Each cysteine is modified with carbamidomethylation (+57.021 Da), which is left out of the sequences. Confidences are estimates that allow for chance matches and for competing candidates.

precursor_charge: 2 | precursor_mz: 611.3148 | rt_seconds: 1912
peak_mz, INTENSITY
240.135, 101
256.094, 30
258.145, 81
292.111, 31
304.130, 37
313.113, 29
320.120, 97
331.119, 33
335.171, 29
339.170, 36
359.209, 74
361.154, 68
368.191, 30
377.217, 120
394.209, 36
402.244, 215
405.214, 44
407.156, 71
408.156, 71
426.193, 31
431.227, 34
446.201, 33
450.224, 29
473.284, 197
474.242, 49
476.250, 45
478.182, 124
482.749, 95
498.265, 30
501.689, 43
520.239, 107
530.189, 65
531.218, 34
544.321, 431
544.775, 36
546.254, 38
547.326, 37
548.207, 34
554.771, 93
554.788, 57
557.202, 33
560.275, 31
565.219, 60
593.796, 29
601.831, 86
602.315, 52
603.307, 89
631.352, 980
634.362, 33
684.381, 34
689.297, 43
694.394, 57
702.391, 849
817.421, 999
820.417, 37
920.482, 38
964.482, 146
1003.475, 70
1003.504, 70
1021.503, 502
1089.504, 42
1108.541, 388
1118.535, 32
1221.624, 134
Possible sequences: {"LSGFDASAANLR": "moderate, 65%", "LSGFDASAANIR": "very weak, 35%"}
These differ only by I and L, which have the same mass.
Peak labels under the best match: 402.24 [y3], 473.28 [y4], 544.32 [y5], 631.35 [y6], 702.39 [y7], 817.42 [y8], 964.48 [y9], 482.75 [y9++], 1021.50 [y10], 1108.54 [y11], 554.77 [y11++], 258.15 [b3], 405.21 [b4], 520.24 [b5], 684.38 [y7-H2O], 1003.50 [y10-H2O], 546.25 [y11-NH3++], 240.14 [b3-H2O], 377.22 [a4], 602.32 [p-H2O++], 1221.62 [p], 407.16 [internal SGFD]

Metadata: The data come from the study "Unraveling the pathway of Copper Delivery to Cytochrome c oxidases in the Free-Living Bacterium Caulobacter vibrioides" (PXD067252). Derived from Caulobacter vibrioides NA1000. Experimental condition: strain: NA1000; material: whole cells. Digestion protease: trypsin. The mass spectrometer was timsTOF Pro.